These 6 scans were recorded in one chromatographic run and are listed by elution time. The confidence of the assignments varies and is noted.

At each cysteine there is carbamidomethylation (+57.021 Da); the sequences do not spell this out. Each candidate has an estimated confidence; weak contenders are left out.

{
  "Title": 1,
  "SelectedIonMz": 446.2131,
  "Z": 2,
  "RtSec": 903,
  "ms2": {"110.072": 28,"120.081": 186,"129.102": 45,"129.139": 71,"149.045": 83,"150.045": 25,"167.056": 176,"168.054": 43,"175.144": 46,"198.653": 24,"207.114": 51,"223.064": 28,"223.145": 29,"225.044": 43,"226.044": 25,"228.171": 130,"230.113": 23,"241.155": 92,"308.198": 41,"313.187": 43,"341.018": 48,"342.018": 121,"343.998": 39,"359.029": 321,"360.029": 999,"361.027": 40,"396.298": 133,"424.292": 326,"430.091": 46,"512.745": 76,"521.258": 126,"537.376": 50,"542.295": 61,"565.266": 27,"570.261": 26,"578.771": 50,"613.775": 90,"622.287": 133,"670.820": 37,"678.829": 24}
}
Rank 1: FSDPSKPN
Confidence in the match: 35%
Also possible: none found
Explained peaks: [(120.081, "Imm-F"), (207.114, "a2"), (230.113, "y2"), (542.295, "y5")]

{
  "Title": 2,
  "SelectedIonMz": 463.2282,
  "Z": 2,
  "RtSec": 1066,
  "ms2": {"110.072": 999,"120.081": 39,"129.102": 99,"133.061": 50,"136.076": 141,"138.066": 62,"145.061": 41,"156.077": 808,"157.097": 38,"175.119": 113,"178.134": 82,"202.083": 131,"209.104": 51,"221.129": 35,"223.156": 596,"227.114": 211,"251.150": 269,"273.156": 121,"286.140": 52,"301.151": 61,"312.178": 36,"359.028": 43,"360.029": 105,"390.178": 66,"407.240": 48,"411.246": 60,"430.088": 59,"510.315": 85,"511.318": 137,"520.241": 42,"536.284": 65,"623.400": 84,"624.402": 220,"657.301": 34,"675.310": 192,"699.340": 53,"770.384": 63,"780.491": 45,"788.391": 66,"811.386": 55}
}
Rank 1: HIGVEYAH
Confidence in the match: 99%
Also possible: none found
Intensity explained: 70% | Backbone bonds with an ion: 6 of 7 | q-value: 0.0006 | Species: Mycobacterium tuberculosis
Explained peaks: [(110.072, "Imm-H"), (129.102, "int GV-CO"), (136.076, "Imm-Y"), (138.066, "y1-H2O"), (156.077, "y1"), (157.097, "int GV"), (209.104, "y2-H2O"), (223.156, "a2"), (227.114, "y2"), (251.150, "b2"), (286.140, "int GVE"), (390.178, "y3"), (407.240, "b4"), (536.284, "b5"), (657.301, "y6-H2O"), (675.310, "y6"), (699.340, "b6"), (770.384, "b7"), (788.391, "y7")]

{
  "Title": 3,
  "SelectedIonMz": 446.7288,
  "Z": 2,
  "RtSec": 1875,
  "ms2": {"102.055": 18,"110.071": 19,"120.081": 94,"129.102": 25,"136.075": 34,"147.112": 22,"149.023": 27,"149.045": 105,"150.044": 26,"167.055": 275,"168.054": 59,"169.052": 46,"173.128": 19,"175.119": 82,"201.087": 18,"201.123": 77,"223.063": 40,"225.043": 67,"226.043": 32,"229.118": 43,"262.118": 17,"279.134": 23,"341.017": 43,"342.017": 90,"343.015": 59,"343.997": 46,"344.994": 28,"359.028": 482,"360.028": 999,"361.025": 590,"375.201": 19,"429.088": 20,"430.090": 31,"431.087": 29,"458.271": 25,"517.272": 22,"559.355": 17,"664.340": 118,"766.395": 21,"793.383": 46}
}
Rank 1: VEFNIDR
Confidence in the match: 75%
Also possible: none found
Explained peaks: [(102.055, "Imm-E"), (120.081, "Imm-F"), (175.119, "y1"), (201.123, "a2"), (229.118, "b2"), (517.272, "y4"), (664.340, "y5"), (793.383, "y6")]

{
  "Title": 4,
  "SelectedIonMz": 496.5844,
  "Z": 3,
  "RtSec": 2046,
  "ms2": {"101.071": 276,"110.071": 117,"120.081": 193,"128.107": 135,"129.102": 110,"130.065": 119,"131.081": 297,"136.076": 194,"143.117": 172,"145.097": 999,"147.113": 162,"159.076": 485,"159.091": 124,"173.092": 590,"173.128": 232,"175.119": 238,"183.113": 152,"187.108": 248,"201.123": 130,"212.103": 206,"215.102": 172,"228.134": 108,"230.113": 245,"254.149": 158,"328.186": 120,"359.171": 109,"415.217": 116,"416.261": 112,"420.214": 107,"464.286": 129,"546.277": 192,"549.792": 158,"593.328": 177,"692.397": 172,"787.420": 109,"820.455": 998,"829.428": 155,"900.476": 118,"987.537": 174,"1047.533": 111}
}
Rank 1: SAAPNFAFEHAAVR
Confidence in the match: 99%
Also possible: none found
Intensity explained: 29% | Backbone bonds with an ion: 7 of 13 | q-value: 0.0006 | Species: Mycobacterium tuberculosis
Explained peaks: [(110.071, "Imm-H"), (120.081, "Imm-F"), (131.081, "a2"), (159.076, "b2"), (175.119, "y1"), (212.103, "b3-H2O"), (230.113, "b3"), (359.171, "int PNF"), (415.217, "y7++"), (416.261, "y4"), (420.214, "y11+++"), (829.428, "y7"), (900.476, "y8"), (1047.533, "y9")]

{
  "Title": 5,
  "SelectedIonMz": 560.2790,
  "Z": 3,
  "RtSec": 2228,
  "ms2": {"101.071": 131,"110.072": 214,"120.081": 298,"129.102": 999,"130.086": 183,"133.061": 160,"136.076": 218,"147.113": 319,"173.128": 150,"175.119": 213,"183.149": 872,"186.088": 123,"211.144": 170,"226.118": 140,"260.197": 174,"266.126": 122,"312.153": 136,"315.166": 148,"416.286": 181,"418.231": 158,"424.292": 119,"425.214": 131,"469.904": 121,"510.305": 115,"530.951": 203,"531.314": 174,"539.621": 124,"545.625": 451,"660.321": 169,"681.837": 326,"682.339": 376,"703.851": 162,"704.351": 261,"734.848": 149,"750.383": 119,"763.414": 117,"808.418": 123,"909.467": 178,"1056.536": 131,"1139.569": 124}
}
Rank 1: PIAGHM(ox)FTNYDGVLK
Confidence in the match: 99%
Also possible: none found
Intensity explained: 54% | Backbone bonds with an ion: 8 of 14 | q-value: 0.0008 | Species: Mycobacterium tuberculosis
Explained peaks: [(110.072, "Imm-H"), (120.081, "Imm-F"), (129.102, "y1-H2O"), (130.086, "y1-NH3"), (136.076, "Imm-Y"), (147.113, "y1"), (183.149, "a2"), (211.144, "b2"), (260.197, "y2"), (266.126, "int AGH"), (312.153, "b6++"), (416.286, "y4"), (531.314, "y5"), (734.848, "y13++"), (808.418, "y7"), (909.467, "y8"), (1056.536, "y9"), (1139.569, "y10-CH4SO")]

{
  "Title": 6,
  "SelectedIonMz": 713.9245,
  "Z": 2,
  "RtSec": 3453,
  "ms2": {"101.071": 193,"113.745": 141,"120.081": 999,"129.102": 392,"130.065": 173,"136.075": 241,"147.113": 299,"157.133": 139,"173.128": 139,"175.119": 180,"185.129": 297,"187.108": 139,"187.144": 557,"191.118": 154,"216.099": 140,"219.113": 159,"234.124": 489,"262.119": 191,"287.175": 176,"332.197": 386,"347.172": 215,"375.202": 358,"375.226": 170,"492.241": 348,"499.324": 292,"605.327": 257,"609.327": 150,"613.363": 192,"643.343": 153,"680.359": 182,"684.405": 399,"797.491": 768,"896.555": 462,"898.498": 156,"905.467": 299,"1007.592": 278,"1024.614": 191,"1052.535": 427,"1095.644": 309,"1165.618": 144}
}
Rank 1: IAFAQVIANPVGVK
Confidence in the match: 99%
Also possible: none found
Intensity explained: 54% | Backbone bonds with an ion: 9 of 13 | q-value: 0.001 | Species: Mycobacterium tuberculosis
Explained peaks: [(101.071, "Imm-Q"), (120.081, "Imm-F"), (129.102, "y1-H2O"), (147.113, "y1"), (157.133, "a2"), (185.129, "b2"), (191.118, "int AF-CO"), (219.113, "int AF"), (332.197, "b3"), (347.172, "int FAQ"), (499.324, "y5"), (613.363, "y6"), (684.405, "y7"), (797.491, "y8"), (896.555, "y9"), (1007.592, "y10-NH3"), (1024.614, "y10"), (1095.644, "y11")]

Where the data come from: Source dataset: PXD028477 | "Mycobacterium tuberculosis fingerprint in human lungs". The study covers Homo sapiens and Mycobacterium tuberculosis H37Rv. Sample conditions: material: exhaled breath condensate; extract: total protein, trypsin digest. The enzyme used for digestion was trypsin. The mass spectrometer was Q Exactive HF-X.